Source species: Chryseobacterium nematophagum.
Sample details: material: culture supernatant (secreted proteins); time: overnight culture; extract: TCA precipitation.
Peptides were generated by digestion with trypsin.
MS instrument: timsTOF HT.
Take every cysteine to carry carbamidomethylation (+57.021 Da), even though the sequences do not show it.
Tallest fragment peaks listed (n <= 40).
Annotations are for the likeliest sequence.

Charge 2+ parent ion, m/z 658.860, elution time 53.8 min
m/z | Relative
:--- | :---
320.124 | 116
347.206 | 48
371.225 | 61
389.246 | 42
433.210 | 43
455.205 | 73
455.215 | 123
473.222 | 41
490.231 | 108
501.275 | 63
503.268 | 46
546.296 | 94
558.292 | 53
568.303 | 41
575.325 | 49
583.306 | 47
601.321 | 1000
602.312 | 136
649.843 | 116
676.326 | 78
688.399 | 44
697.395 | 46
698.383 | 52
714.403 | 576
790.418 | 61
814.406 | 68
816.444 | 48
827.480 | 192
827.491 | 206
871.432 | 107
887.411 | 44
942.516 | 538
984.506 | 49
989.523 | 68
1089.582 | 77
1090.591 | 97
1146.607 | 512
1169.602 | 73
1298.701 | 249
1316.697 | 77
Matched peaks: 389.246 -> y3 +EIK | 601.321 -> y5 +PD | 714.403 -> y6 +L | 827.491 -> y7 +L | 942.516 -> y8 +D | 1089.582 -> y9 +F | 1146.607 -> y10 +G | 490.231 -> b5 | 371.225 -> y3-H2O | 583.306 -> y5-H2O | 698.383 -> b7-H2O | 320.124 -> GFD internal | 433.210 -> IGFD internal | 455.215 -> LPDE internal | 1090.591 -> y9 M+1
Best match: GIGFDLLPDEIK, secure, 99%
PTMs: none
Theoretical neutral mass: 1315.7024 Da
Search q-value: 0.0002
Observed mass: 1315.705 Da
Order not shown by the fragments: G1-I2, P8-D9, E10-K12